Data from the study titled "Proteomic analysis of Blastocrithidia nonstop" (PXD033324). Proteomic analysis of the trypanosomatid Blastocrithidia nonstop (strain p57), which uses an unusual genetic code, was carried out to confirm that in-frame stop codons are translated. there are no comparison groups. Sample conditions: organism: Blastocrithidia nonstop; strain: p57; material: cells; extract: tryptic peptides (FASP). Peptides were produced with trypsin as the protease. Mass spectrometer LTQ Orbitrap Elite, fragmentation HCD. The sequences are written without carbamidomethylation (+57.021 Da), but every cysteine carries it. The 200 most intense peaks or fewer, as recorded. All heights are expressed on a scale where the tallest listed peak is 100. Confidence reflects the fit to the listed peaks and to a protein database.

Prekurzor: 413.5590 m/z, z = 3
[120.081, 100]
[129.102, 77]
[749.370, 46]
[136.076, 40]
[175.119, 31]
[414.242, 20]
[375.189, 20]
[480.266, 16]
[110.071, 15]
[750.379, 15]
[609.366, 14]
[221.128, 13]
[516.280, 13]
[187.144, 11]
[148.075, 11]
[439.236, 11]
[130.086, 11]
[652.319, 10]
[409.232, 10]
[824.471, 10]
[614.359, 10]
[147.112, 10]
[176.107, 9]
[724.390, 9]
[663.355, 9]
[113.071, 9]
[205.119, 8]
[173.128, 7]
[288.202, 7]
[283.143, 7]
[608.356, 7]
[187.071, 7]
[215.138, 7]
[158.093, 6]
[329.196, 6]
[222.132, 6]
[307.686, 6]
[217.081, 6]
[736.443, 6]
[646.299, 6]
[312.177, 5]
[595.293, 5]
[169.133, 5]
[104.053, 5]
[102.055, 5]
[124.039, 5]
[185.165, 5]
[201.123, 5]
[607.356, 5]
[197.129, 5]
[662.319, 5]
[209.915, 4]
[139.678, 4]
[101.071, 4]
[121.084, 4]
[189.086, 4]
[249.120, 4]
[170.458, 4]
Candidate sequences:
1. FTIKPGDAPHR (confident, 99%)
Mods: none
Calculated monoisotopic mass: 1237.6568 Da
Error: -1.3 ppm
Backbone bonds with an ion: 9 of 10
Order not shown by the fragments: F1-T2
Ion assignments:
m/z 120.08: Imm-F
m/z 749.37: y7+
m/z 175.12: y1+
m/z 375.19: y7++
m/z 480.27: y4+
m/z 110.07: Imm-H
m/z 750.38: y7+ iso1
m/z 221.13: a2+
m/z 187.14: TI-CO internal
m/z 439.24: y8++
m/z 652.32: y6+
m/z 409.23: y3+
m/z 205.12: y3++
m/z 187.07: DA internal
m/z 215.14: TI internal
m/z 158.09: y1-NH3+
m/z 312.18: y2+
m/z 595.29: y5+
m/z 197.13: TI-H2O internal
m/z 121.08: Imm-F iso1
m/z 249.12: b2+